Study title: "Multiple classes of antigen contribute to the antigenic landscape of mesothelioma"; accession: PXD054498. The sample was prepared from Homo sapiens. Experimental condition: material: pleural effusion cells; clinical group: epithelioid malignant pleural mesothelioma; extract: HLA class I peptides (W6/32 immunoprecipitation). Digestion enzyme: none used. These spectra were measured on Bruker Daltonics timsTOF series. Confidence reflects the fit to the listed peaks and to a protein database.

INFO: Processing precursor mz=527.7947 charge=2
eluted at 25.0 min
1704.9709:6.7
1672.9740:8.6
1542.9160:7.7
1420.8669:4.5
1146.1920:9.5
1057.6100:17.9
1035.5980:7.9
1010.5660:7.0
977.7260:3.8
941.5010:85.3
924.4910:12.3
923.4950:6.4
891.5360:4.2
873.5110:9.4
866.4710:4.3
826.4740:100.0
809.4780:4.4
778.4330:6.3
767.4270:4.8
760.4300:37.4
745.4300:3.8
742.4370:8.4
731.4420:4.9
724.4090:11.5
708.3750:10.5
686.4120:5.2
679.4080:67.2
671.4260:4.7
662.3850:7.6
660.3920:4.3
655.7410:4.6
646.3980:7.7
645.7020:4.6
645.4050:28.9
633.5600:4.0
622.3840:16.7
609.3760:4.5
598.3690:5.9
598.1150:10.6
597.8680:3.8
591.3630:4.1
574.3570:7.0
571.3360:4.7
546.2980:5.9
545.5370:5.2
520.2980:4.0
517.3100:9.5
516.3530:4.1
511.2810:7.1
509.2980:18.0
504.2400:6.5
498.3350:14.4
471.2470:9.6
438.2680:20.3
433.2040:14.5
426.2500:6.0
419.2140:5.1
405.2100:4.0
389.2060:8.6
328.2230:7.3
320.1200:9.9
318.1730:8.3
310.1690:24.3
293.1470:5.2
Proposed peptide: IDFGLAKKY
Confidence: near certain
Modified residues: none; Chemical formula: C51H79N11O13; Precursor error: -10.5 ppm; Share of listed intensity explained: 55%; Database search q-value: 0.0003; Neutral mass: 1053.575 Da; Order not shown by the fragments: none
Assigned peaks:
293.1470: y_2-NH3
310.1690: y_2
318.1730: internal-FGL
320.1200: internal-DFG
405.2100: a_4
433.2040: b_4
438.2680: y_3
471.2470: y_8 2+
509.2980: y_4
546.2980: b_5
622.3840: y_5
662.3850: y_6-NH3
679.4080: y_6
745.4300: b_7
826.4740: y_7
873.5110: b_8
923.4950: y_8-H2O
924.4910: y_8-NH3
941.5010: y_8